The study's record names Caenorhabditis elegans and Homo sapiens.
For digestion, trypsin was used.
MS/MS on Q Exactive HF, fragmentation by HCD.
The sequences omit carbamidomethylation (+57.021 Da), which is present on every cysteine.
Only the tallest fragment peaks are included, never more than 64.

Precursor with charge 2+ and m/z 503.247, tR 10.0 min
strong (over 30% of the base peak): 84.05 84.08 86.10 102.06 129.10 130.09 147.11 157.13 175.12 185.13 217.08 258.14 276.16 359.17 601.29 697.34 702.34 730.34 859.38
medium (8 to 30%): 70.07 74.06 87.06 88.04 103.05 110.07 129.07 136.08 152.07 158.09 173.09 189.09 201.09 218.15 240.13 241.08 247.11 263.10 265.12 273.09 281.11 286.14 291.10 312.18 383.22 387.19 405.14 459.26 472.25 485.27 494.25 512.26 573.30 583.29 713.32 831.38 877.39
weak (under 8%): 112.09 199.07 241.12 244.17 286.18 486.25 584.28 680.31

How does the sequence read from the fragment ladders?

A precursor at m/z 503.247 with charge 2+ means a neutral mass of 1004.479 Da.

The b ladder begins at 1.007 (a proton) and is read from the N-terminus:
b ion 359.17: +358.16 = residues left unassigned
b ion 472.25: +113.08 = L/I
b ion 601.29: +129.04 = E
b ion 730.34: +129.05 = E
b ion 859.38: +129.04 = E
The whole peptide (MH+ - H2O) lies 128.10 above the last b ion, matching K

Partial sequence: (358.16 Da)LEEEK. L stands for leucine or isoleucine, which have the same mass.

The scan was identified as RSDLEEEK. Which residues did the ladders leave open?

Gap 358.16 -> RSD (358.160)
Its calculated mass is 1004.477 Da, and the precursor gives 1004.479.

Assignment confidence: 99%
Annotation:
84.05  imm E-18
84.08  imm K-17
86.10  imm L/I
88.04  imm D
102.06  imm E
112.09  imm R-17
129.10  y1-18
130.09  y1-17
147.11  y1
258.14  y2-18
276.16  y2
359.17  b3
387.19  y3-18
472.25  b4
494.25  p-18(2+)
573.30  a5
601.29  b5
702.34  a6
730.34  b6
831.38  a7
859.38  b7